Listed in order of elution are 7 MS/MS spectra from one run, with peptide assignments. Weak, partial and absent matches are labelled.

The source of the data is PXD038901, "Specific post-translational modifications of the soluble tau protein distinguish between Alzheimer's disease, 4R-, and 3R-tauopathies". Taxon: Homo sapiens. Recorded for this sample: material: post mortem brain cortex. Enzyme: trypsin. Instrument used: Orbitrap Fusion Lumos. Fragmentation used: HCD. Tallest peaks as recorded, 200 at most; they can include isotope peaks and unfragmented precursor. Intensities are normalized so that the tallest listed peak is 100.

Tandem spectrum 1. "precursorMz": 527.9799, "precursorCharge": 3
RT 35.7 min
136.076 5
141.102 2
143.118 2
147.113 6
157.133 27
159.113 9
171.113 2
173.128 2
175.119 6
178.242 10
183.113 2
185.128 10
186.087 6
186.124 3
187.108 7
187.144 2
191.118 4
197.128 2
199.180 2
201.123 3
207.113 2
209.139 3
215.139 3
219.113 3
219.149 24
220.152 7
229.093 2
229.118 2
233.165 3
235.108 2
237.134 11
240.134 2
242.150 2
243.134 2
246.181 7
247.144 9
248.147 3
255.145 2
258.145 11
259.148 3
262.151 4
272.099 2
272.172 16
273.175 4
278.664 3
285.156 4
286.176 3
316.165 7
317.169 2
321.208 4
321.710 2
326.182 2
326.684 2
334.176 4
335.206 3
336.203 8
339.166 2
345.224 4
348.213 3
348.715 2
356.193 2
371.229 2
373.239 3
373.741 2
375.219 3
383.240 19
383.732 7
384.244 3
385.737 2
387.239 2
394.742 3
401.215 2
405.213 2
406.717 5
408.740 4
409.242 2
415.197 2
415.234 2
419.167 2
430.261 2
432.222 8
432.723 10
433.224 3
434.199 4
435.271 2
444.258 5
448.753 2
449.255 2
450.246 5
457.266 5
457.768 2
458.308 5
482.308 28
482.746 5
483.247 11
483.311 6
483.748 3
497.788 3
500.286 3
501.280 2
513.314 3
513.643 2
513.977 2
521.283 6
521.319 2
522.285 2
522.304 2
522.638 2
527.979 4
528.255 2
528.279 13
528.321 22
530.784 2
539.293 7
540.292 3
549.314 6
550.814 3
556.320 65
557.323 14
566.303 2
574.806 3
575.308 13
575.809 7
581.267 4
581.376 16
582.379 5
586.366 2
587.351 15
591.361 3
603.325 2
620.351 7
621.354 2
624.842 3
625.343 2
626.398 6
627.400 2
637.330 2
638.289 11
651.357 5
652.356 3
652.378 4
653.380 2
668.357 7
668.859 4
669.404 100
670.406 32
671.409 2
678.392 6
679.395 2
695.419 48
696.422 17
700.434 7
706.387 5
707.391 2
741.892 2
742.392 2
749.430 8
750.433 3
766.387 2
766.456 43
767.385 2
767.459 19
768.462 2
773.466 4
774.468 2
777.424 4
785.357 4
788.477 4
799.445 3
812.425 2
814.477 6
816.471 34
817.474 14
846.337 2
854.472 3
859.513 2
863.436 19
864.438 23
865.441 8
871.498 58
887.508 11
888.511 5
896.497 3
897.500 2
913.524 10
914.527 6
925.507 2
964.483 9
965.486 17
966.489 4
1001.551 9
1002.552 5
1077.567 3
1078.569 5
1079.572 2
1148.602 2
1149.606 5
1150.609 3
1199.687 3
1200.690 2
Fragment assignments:
147.113,y1
186.087,internal AN
191.118,internal FA-CO
201.123,internal LD-CO
209.139,internal VH-CO
219.113,internal FA
229.118,internal LD
237.134,internal VH
246.181,y2
278.664,b4++
285.156,internal ANV
335.206,b5++
336.203,internal VVH
348.213,y6++
348.715,y6++ isotope
375.219,y7-NH3++
383.240,y3
383.732,y7++
384.244,y3 isotope
408.740,b6++
409.242,b6++ isotope
432.222,internal FANV
433.224,internal FANV isotope
435.271,internal VVHV
444.258,b7++
448.753,y8-NH3++
449.255,y8-NH3++ isotope
450.246,internal NVVH
457.266,y8++
457.768,y8++ isotope
482.308,y4
483.311,y4 isotope
501.280,b8++
522.304,p-NH3+++
522.638,p-NH3+++ isotope
527.979,p+++
528.321,a4
539.293,b4-NH3
540.292,b4-NH3 isotope
550.814,b9++
556.320,b4
557.323,b4 isotope
581.376,y5
582.379,y5 isotope
652.378,b5-NH3
653.380,b5-NH3 isotope
669.404,b5
670.406,b5 isotope
671.409,b5 2nd isotope
678.392,y6-NH3
679.395,y6-NH3 isotope
695.419,y6
696.422,y6 isotope
749.430,y7-NH3
750.433,y7-NH3 isotope
766.456,y7
767.459,y7 isotope
768.462,y7 2nd isotope
788.477,a6
799.445,b6-NH3
816.471,b6
817.474,b6 isotope
859.513,a7
887.508,b7
888.511,b7 isotope
896.497,y8-NH3
897.500,y8-NH3 isotope
913.524,y8
914.527,y8 isotope
1001.551,b8
1002.552,b8 isotope
1199.687,b10
1200.690,b10 isotope
Plausible peptides:
  (carb)-RKLDLFANVVHVK [low, 50%]
  RK(carb)LDLFANVVHVK [very low, 35%]
  other [very low, 15%]

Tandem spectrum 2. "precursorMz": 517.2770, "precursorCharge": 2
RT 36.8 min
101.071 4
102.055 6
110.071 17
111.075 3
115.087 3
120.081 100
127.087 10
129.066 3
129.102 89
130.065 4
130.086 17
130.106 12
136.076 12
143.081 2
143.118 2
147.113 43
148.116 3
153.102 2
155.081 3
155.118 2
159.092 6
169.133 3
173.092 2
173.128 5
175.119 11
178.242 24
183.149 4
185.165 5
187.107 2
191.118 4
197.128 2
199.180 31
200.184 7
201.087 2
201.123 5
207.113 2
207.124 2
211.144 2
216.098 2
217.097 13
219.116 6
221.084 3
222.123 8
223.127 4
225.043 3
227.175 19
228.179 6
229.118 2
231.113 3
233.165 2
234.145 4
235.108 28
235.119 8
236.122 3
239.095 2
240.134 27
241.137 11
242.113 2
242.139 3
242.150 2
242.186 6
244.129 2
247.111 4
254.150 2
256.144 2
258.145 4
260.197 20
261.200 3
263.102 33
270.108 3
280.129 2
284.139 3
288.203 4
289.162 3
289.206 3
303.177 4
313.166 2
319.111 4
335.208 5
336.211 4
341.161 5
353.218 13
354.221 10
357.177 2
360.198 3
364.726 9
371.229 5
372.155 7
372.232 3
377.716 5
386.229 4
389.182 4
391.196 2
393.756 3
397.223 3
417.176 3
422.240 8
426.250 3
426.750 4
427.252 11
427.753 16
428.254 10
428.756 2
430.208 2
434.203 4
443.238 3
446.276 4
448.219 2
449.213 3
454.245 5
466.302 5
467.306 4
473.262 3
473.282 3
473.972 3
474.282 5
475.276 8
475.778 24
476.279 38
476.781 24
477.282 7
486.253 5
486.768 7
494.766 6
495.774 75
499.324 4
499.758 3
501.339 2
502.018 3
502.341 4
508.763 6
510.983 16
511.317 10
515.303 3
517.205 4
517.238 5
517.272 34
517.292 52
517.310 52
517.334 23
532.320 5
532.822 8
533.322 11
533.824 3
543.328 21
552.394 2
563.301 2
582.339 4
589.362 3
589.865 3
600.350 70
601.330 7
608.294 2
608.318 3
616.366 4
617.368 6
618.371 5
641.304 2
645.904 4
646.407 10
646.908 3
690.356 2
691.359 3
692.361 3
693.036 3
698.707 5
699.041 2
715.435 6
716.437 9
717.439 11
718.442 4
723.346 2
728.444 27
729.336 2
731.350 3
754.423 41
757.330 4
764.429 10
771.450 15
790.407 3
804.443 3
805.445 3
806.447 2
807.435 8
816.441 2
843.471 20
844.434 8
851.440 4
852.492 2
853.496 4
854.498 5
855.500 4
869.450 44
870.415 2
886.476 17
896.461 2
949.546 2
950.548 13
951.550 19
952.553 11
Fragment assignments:
120.081,F immonium
129.102,y1-H2O
130.086,y1-NH3
130.106,y1-H2O isotope
147.113,y1
148.116,y1 isotope
159.092,W immonium
235.108,a2
242.186,y2-H2O
260.197,y2
261.200,y2 isotope
263.102,b2
341.161,internal GPW
377.716,y6-NH3++
386.229,y6++
397.223,internal PWL
417.176,b3-NH3
434.203,b3
446.276,y3
454.245,internal GPWL
508.763,p-NH3++
543.328,y4
600.350,y5
754.423,y6-NH3
757.330,b6-NH3
771.450,y6
869.450,y7-NH3
870.415,b7-NH3
886.476,y7
Plausible peptides:
  FDK(carb)GPWLK [low, 60%]
  (carb)-FDKGPWLK [very low, 30%]

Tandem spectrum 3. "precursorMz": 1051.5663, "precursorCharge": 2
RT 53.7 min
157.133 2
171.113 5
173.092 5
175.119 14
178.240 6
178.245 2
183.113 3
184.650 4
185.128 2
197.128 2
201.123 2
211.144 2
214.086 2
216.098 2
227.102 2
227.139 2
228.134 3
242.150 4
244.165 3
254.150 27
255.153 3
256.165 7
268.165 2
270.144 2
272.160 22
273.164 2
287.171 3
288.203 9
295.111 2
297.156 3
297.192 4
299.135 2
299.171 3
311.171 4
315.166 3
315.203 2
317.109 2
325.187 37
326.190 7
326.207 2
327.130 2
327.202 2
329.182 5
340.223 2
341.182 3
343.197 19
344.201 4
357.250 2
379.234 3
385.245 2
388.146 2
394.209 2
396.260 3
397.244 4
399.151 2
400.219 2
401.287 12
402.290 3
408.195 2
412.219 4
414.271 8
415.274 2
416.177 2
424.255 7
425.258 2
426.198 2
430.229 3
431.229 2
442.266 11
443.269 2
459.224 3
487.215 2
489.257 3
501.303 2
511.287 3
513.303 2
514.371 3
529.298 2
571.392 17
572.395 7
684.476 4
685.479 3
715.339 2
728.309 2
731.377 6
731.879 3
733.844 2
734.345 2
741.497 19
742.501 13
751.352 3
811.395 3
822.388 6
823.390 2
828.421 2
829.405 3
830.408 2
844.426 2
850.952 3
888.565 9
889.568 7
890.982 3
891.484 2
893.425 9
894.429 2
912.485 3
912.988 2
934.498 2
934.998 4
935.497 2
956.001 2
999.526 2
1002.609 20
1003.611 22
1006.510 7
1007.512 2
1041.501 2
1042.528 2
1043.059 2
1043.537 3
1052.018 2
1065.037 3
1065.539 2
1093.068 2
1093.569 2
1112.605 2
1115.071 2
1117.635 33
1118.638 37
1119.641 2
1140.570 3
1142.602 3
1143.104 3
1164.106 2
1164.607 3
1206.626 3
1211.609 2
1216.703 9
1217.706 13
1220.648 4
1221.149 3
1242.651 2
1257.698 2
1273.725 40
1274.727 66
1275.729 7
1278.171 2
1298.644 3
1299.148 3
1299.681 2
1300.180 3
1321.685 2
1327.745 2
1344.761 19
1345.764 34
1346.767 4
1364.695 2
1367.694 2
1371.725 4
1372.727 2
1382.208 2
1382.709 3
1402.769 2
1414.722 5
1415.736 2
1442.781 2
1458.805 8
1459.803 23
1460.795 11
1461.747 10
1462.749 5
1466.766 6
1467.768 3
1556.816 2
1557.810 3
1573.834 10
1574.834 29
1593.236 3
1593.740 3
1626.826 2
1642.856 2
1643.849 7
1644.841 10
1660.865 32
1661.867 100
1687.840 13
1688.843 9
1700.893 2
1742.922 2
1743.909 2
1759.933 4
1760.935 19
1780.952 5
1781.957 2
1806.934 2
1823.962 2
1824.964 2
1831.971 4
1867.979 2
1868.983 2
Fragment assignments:
171.113,b2
173.092,internal TA
175.119,y1
228.134,internal AGV
244.165,a3
254.150,b3-H2O
255.153,b3-H2O isotope
272.160,b3
273.164,b3 isotope
288.203,y2
315.203,a4
317.109,internal SNN(deam)
325.187,b4-H2O
326.190,b4-H2O isotope
343.197,b4
344.201,b4 isotope
385.245,internal LTAV
388.146,internal SNN(deam)A
401.287,y3
402.290,y3 isotope
414.271,a5
415.274,a5 isotope
416.177,internal VSNN(deam)
424.255,b5-H2O
425.258,b5-H2O isotope
442.266,b5
443.269,b5 isotope
501.303,a6
511.287,b6-H2O
514.371,y4
529.298,b6
571.392,y5
572.395,y5 isotope
684.476,y6
685.479,y6 isotope
741.497,y7
742.501,y7 isotope
811.395,b9-H2O
829.405,b9
830.408,b9 isotope
888.565,y8
889.568,y8 isotope
1002.609,y9
1003.611,y9 isotope
1043.059,p-NH3++
1117.635,y10
1118.638,y10 isotope
1119.641,y10 2nd isotope
1216.703,y11
1217.706,y11 isotope
1273.725,y12
1327.745,y13-NH3
1344.761,y13
1556.816,y15-NH3
1557.810,y15-NH3 isotope
1573.834,y15
1642.856,y16-H2O
1643.849,y16-NH3
1644.841,y16-NH3 isotope
1660.865,y16
1759.933,y17
Plausible peptides:
  GLTAVSNN(deam)AGVDNFGLGLLLR [low, 60%]
  GLTAVSN(deam)NAGVDNFGLGLLLR [low, 40%]

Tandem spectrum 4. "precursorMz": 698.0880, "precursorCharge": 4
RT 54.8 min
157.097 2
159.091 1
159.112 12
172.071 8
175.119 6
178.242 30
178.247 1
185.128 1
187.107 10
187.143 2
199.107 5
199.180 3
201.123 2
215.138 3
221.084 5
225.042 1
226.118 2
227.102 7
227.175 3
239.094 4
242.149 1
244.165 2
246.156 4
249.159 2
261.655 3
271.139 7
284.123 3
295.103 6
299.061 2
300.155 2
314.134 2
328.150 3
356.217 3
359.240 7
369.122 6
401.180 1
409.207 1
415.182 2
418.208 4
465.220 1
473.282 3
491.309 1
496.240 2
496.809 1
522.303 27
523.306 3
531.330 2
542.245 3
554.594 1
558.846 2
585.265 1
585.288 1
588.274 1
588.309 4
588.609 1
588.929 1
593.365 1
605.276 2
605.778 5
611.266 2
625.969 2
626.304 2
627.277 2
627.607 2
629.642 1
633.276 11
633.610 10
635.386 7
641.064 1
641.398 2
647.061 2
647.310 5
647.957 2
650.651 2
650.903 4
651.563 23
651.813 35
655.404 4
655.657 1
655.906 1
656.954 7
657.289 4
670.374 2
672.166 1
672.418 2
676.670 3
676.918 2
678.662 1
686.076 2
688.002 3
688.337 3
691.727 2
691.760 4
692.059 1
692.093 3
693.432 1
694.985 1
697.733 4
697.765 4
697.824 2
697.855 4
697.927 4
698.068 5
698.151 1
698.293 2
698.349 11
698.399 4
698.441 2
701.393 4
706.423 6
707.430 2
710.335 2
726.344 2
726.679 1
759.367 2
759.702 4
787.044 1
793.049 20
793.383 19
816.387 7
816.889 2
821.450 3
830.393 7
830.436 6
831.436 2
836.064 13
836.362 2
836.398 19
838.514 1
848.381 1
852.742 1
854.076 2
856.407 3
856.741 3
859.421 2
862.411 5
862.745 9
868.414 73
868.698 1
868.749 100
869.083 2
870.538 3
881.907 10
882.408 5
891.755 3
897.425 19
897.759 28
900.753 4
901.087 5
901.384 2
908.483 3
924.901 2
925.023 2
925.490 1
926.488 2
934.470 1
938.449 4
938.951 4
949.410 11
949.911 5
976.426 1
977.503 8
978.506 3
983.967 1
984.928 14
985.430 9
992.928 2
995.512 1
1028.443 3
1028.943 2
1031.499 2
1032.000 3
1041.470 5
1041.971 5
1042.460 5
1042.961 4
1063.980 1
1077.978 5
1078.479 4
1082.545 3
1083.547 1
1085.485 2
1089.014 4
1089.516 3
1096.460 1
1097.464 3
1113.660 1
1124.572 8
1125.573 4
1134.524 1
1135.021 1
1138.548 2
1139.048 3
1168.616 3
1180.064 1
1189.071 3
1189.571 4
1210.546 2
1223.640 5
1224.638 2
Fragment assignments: none made
Plausible peptides: no reliable match

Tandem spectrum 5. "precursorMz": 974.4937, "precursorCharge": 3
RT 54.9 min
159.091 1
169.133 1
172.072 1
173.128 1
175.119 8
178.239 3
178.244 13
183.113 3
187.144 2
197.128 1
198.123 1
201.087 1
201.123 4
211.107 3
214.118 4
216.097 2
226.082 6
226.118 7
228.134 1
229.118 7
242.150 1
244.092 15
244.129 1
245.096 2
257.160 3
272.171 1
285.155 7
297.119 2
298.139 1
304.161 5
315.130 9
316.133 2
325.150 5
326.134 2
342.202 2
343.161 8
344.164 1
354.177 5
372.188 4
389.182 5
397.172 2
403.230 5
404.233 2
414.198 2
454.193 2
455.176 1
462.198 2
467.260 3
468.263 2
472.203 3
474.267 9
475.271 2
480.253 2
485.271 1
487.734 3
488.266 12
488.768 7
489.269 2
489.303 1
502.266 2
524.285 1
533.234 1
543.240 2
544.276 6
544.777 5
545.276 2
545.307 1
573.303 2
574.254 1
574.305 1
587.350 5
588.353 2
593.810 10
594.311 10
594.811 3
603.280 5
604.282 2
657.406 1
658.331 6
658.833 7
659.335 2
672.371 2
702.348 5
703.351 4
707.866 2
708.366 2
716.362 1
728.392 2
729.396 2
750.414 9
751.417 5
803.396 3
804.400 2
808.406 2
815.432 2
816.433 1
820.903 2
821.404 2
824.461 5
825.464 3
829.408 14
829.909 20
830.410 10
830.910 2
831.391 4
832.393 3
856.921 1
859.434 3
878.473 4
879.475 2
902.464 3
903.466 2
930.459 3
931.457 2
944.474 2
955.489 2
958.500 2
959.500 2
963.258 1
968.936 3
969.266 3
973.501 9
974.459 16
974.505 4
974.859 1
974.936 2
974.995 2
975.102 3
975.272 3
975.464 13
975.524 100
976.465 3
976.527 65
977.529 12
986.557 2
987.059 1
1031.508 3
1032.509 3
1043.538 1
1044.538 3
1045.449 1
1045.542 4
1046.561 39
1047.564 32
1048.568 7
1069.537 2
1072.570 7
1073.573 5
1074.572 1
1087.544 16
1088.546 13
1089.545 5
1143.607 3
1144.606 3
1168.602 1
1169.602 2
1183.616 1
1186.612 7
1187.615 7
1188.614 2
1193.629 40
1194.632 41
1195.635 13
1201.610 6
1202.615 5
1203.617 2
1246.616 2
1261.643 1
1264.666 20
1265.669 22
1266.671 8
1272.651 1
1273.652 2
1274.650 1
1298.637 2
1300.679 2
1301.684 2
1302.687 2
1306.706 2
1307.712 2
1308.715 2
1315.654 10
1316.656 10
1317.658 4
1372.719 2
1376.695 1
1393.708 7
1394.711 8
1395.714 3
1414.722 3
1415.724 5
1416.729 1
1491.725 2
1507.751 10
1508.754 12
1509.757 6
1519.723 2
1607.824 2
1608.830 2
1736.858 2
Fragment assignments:
172.072,b2
173.128,internal LS-CO
175.119,y1
183.113,internal LS-H2O
198.123,internal PQ-CO
201.087,internal EA
201.123,internal LS
214.118,internal VN
216.097,internal NE-CO
226.082,internal NE-H2O
226.118,internal PQ
229.118,internal DL
244.092,internal NE
244.129,internal KD
245.096,internal NE isotope
257.160,a3
285.155,b3
297.119,internal NEA-H2O
304.161,y2
315.130,internal NEA
316.133,internal NEA isotope
325.150,internal EVN-H2O
342.202,internal LVE
343.161,internal EVN
344.164,internal EVN isotope
354.177,b4-H2O
372.188,b4
389.182,internal PQY
403.230,y3
404.233,y3 isotope
414.198,internal VNEA
462.198,internal NEAF
467.260,b5-H2O
468.263,b5-H2O isotope
472.203,internal EVNE
474.267,y4
475.271,y4 isotope
485.271,b5
487.734,b9++
488.266,y8++
488.768,y8++ isotope
489.269,y8++ 2nd isotope
502.266,internal PQYL
544.276,b10++
544.777,b10++ isotope
545.276,b10++ 2nd isotope
573.303,internal PQYLA
574.305,internal PQYLA isotope
587.350,y5
588.353,y5 isotope
593.810,b11++
594.311,b11++ isotope
594.811,b11++ 2nd isotope
658.331,b12++
658.833,b12++ isotope
659.335,b12++ 2nd isotope
672.371,internal PQYLAV
707.866,b13++
708.366,b13++ isotope
728.392,b7
729.396,b7 isotope
750.414,y6
751.417,y6 isotope
829.408,b15++
829.909,b15++ isotope
830.410,b15++ 2nd isotope
830.910,b15++ 3rd isotope
859.434,b8
878.473,y7
879.475,y7 isotope
958.500,y8-NH3
959.500,y8-NH3 isotope
1046.561,y9
1047.564,y9 isotope
1048.568,y9 2nd isotope
1069.537,b10-H2O
1087.544,b10
1088.546,b10 isotope
1089.545,b10 2nd isotope
1168.602,b11-H2O
1169.602,b11-H2O isotope
1186.612,b11
1187.615,b11 isotope
1188.614,b11 2nd isotope
1193.629,y10
1194.632,y10 isotope
1195.635,y10 2nd isotope
1264.666,y11
1265.669,y11 isotope
1266.671,y11 2nd isotope
1298.637,b12-NH3
1315.654,b12
1316.656,b12 isotope
1317.658,b12 2nd isotope
1376.695,y12-NH3
1393.708,y12
1394.711,y12 isotope
1395.714,y12 2nd isotope
1414.722,b13
1415.724,b13 isotope
1416.729,b13 2nd isotope
1507.751,y13
1508.754,y13 isotope
1509.757,y13 2nd isotope
Plausible peptides:
  (carb)-AGLSLKDMDLVEVNEAFAPQYLAVER [moderate, 65%]
  other [very low, 35%]

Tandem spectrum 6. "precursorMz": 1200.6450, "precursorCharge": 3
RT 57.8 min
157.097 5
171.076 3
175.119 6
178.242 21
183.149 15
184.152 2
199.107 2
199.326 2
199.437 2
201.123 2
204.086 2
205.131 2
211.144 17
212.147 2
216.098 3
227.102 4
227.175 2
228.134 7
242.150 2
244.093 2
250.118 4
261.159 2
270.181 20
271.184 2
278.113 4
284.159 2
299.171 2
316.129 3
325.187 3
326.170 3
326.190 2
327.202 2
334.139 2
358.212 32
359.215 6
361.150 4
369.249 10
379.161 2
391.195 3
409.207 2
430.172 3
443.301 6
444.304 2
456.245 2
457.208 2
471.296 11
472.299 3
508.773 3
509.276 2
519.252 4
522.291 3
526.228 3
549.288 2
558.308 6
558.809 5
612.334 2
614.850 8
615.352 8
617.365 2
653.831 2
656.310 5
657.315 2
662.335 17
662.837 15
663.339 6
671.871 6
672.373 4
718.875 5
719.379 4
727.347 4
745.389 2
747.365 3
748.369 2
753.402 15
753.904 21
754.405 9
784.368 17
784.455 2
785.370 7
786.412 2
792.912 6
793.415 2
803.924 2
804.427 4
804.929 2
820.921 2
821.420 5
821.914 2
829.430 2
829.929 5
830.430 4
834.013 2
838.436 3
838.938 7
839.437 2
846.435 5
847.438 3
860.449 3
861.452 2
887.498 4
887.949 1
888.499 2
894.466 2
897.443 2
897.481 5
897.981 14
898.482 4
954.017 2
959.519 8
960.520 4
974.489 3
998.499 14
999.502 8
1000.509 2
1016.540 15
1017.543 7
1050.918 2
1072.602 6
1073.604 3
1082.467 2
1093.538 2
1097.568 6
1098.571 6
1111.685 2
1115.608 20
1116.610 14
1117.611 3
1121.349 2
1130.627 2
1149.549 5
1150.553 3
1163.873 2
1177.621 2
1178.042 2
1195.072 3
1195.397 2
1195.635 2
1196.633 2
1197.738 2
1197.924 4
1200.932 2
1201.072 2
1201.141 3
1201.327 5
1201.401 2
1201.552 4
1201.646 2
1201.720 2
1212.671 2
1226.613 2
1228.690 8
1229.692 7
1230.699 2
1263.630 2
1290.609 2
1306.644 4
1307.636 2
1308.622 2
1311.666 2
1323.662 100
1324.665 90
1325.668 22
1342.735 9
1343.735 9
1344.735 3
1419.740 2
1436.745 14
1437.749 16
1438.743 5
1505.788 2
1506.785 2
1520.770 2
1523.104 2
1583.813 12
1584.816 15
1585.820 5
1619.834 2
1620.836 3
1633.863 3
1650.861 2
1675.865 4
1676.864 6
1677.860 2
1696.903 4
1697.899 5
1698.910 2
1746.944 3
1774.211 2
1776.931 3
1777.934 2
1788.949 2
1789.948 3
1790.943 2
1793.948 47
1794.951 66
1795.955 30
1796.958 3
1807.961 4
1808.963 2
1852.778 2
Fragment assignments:
157.097,b1
175.119,y1
183.149,internal IP-CO
184.152,internal IP-CO isotope
199.107,internal PE-CO
201.123,internal SI
211.144,internal IP
212.147,internal IP isotope
216.098,internal QD-CO
227.102,internal PE
228.134,internal VQ
242.150,internal IGA
244.093,internal QD
250.118,internal NY-CO
261.159,internal IF
270.181,b2
271.184,b2 isotope
278.113,internal NY
326.170,internal PEV
327.202,internal VLN
358.212,internal PIF
359.215,internal PIF isotope
361.150,internal NYT-H2O
369.249,b3
379.161,internal NYT
391.195,y3
456.245,internal LVQD
471.296,internal IPIF
472.299,internal IPIF isotope
508.773,b8++
509.276,b8++ isotope
519.252,y4
549.288,y10++
558.308,b9++
558.809,b9++ isotope
612.334,b5
614.850,b10++
615.352,b10++ isotope
656.310,y5
657.315,y5 isotope
662.335,y12++
662.837,y12++ isotope
663.339,y12++ 2nd isotope
671.871,b11++
672.373,b11++ isotope
718.875,y13++
719.379,y13++ isotope
727.347,y6
753.402,b12++
753.904,b12++ isotope
754.405,b12++ 2nd isotope
784.368,y7
785.370,y7 isotope
803.924,b13++
838.436,b14-H2O++
887.498,b7
888.499,b7 isotope
897.481,y16++
954.017,y17++
998.499,y9
999.502,y9 isotope
1000.509,y9 2nd isotope
1016.540,b8
1017.543,b8 isotope
1097.568,y10
1098.571,y10 isotope
1115.608,b9
1116.610,b9 isotope
1117.611,b9 2nd isotope
1226.613,y11
1228.690,b10
1229.692,b10 isotope
1230.699,b10 2nd isotope
1306.644,y12-NH3
1307.636,y12-NH3 isotope
1323.662,y12
1324.665,y12 isotope
1325.668,y12 2nd isotope
1342.735,b11
1343.735,b11 isotope
1344.735,b11 2nd isotope
1436.745,y13
1437.749,y13 isotope
1438.743,y13 2nd isotope
1505.788,b12
1506.785,b12 isotope
1583.813,y14
1584.816,y14 isotope
1585.820,y14 2nd isotope
1675.865,b14-H2O
1676.864,b14-NH3
1677.860,b14-NH3 isotope
1696.903,y15
1697.899,y15 isotope
1698.910,y15 2nd isotope
1776.931,y16-NH3
1777.934,y16-NH3 isotope
1788.949,b15-H2O
1789.948,b15-NH3
1790.943,b15-NH3 isotope
1793.948,y16
1794.951,y16 isotope
1795.955,y16 2nd isotope
1796.958,y16 3rd isotope
Plausible peptides:
  (carb)-LLVQDKFEVLNYTSIPIFLPEVTIGAHQTDR [high, 85%]
  other [very low, 15%]
Chemical formula: C165H259N41O49
Explained intensity: 78%
Order not fixed by the main ion series: Q4-D5, K6-F7, T23-I24, T29-D30

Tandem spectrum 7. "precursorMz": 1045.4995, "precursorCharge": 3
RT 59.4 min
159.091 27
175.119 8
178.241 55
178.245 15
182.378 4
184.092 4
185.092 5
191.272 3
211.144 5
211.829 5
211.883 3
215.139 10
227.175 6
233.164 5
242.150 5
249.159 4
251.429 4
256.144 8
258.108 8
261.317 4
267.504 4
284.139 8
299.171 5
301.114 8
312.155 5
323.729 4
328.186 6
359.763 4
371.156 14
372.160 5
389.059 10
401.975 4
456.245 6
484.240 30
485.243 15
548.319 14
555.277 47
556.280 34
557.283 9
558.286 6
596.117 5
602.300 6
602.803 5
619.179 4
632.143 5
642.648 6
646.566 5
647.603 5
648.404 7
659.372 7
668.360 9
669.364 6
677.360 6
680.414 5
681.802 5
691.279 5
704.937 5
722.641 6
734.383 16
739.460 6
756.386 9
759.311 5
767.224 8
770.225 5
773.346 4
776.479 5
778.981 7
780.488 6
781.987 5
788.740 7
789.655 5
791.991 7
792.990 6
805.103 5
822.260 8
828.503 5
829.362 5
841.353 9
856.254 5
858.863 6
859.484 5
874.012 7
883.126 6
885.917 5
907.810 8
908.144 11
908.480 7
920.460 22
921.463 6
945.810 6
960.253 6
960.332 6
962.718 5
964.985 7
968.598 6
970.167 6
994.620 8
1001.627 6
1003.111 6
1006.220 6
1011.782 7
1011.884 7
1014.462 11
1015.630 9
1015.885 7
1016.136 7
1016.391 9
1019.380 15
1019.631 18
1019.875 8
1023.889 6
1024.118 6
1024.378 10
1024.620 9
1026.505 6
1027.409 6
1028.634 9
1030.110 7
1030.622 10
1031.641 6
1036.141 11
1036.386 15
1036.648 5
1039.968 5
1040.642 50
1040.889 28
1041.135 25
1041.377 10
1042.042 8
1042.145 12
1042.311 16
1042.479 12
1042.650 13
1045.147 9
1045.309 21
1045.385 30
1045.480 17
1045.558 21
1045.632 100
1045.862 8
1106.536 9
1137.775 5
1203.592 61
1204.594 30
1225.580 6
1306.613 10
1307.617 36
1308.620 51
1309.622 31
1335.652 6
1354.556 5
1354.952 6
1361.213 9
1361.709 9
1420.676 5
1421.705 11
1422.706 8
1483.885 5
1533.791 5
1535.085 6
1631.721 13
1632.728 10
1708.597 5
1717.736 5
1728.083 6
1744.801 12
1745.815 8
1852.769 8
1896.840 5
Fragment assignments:
159.091,W immonium
175.119,y1
215.139,b2
548.319,y4
602.300,y9++
602.803,y9++ isotope
677.360,y5
734.383,y6
920.460,y7
921.463,y7 isotope
1106.536,y8
1203.592,y9
1204.594,y9 isotope
1631.721,b14
1632.728,b14 isotope
1744.801,b15
1745.815,b15 isotope
Plausible peptides:
  LTMFILDDHDSDLDLWPWWGEPIYR picked at isotope +1 [high, 90%]
Chemical formula: C148H205N33O41S
Explained intensity: 15%
Order not fixed by the main ion series: L1-T2, M3-D14, P22-Y24